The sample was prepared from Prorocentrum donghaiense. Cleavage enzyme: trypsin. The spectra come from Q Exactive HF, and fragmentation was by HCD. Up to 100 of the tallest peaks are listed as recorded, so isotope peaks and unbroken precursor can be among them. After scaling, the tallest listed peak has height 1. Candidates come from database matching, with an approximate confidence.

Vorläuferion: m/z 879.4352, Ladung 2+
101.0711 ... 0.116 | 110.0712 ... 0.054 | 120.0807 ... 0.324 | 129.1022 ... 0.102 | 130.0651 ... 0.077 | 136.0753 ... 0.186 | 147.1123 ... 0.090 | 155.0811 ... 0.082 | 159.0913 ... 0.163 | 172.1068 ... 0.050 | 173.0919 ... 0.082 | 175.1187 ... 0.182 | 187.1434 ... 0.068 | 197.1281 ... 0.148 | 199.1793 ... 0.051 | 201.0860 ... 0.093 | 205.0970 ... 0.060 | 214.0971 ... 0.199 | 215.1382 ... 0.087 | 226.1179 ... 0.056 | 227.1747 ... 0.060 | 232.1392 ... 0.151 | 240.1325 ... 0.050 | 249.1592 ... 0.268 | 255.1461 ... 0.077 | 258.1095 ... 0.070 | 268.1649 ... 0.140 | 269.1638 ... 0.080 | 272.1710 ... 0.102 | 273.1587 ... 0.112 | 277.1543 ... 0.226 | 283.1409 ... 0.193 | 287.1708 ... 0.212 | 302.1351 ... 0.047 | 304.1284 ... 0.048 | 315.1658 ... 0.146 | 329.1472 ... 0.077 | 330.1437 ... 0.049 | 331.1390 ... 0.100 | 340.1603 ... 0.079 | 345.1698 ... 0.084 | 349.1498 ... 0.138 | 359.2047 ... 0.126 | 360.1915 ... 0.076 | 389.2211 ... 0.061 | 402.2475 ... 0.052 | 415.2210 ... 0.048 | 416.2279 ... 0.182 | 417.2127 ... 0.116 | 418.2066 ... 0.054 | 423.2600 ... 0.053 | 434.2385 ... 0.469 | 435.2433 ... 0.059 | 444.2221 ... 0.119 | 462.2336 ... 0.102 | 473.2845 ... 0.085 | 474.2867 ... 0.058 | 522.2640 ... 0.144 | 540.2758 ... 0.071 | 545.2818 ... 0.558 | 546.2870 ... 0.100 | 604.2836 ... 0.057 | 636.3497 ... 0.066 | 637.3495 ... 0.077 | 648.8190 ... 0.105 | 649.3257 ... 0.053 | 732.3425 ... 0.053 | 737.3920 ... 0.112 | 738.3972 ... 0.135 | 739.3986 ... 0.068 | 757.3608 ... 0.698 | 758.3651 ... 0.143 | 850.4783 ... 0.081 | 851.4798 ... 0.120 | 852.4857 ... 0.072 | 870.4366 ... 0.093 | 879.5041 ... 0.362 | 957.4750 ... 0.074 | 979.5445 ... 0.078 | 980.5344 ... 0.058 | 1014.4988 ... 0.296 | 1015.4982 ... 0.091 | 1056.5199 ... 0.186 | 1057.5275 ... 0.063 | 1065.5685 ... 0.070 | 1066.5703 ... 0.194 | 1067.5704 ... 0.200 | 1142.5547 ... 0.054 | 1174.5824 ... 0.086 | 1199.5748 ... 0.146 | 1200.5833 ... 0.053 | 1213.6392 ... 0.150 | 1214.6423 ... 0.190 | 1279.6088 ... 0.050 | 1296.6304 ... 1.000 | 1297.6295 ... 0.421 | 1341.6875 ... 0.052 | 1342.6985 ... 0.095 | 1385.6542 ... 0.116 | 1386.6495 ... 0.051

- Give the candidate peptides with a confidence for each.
  FGSGLPGQGSIPDWSPR, very high, 99%

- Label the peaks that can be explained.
  101.0711 (immonium Q); 120.0807 (immonium F); 159.0913 (immonium W); 175.1187 (y1); 205.0970 (b2); 255.1461 (y2-17); 268.1649 (int(GLP)); 272.1710 (y2); 283.1409 (int(PGQ)); 315.1658 (int(GSGL)); 331.1390 (b4-18); 340.1603 (int(PGQG)); 349.1498 (b4); 359.2047 (y3); 434.2385 (a5); 435.2433 (a5+i); 444.2221 (b5-18); 462.2336 (b5); 540.2758 (int(PGQGSI)); 545.2818 (y4); 546.2870 (y4+i); 648.8190 (y12(2+)); 649.3257 (y12(2+)+i); 757.3608 (y6); 758.3651 (y6+i); 870.4366 (y7); 957.4750 (y8); 1014.4988 (y9); 1015.4982 (y9+i); 1142.5547 (y10); 1199.5748 (y11); 1200.5833 (y11+i); 1279.6088 (y12-17); 1296.6304 (y12); 1297.6295 (y12+i)